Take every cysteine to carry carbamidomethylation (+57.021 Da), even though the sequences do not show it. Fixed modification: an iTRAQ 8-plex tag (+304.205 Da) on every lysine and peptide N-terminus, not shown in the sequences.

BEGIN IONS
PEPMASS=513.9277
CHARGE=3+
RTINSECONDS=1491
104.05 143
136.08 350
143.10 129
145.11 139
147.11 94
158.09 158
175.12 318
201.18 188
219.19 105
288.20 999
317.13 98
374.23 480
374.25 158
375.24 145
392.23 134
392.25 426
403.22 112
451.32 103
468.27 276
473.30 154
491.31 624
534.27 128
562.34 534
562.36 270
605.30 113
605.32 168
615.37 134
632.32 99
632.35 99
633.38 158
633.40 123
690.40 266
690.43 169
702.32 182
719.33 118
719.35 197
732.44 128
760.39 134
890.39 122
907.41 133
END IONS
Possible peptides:
1. SVAAGMNAMDLR - 0.99
Modified residues: only the fixed ones; Error: -15.5 ppm; Bonds covered: 11 of 11; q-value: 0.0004
Peak identities:
mz,ion
104.05,Imm-M
158.09,y1-NH3+
175.12,y1+
288.20,y2+
317.13,internal MNA
392.25,b1+
403.22,y3+
473.30,b2-H2O+
491.31,b2+
534.27,y4+
562.36,b3+
605.30,y5+
615.37,b4-H2O+
633.38,b4+
690.40,b5+
702.32,y6-NH3+
719.35,y6+
890.39,y8-NH3+
907.41,y8+

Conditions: Sample from Arachis hypogaea. Sample details: run type: fraction series; material: shell; extract: high-pH reversed-phase peptide fraction; itraq channels: mixed treatment conditions. The enzyme used for digestion was trypsin. Spectra were acquired on TripleTOF 5600.